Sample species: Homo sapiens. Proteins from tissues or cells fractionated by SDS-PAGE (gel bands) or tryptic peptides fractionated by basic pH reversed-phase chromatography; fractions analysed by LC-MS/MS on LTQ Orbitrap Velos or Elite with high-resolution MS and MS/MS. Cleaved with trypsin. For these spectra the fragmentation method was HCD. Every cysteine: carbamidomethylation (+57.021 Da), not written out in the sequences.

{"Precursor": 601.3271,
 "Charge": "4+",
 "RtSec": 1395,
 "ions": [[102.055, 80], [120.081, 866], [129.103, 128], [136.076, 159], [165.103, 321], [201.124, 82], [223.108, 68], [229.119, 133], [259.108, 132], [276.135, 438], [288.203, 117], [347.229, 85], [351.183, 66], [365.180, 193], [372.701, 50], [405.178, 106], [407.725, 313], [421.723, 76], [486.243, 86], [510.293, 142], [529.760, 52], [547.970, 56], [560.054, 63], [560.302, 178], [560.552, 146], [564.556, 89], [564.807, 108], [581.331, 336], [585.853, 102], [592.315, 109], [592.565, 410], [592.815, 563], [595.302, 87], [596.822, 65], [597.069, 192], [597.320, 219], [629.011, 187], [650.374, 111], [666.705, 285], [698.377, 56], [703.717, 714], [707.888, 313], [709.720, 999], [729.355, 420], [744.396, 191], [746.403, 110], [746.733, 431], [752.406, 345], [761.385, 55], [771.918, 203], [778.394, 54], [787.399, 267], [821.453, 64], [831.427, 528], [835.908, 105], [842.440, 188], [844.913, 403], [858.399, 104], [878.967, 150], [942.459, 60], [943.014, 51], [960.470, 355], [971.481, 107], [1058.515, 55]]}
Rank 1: FQELKDVQDELRIKENELR
ID confidence: 99%
Chemical formula: C104H172N30O35 | Monoisotopic mass: 2401.2601 Da | Protein's organism: Homo sapiens
Peak assignments: Imm-E = 102.055, Imm-F = 120.081, b2-NH3 = 259.108, b2 = 276.135, y2 = 288.203, b3 = 405.178, b7-H2O^2 = 421.723, b8-NH3^2 = 486.243, y13^3 = 547.970, y18^4 = 564.556, y18^4+i = 564.807, y9^2 = 585.853, p-H2O^4 = 596.822, p-NH3^4 = 597.069, p-NH3^4+i = 597.320, y15^3 = 629.011, y10^2 = 650.374, y16^3 = 666.705, y11^2 = 707.888, y17^3 = 709.720, y18^3 = 752.406, b6 = 761.385, y12^2 = 771.918, y13^2 = 821.453, b7-H2O = 842.440, y14^2 = 878.967, y15^2 = 943.014, b8-NH3 = 971.481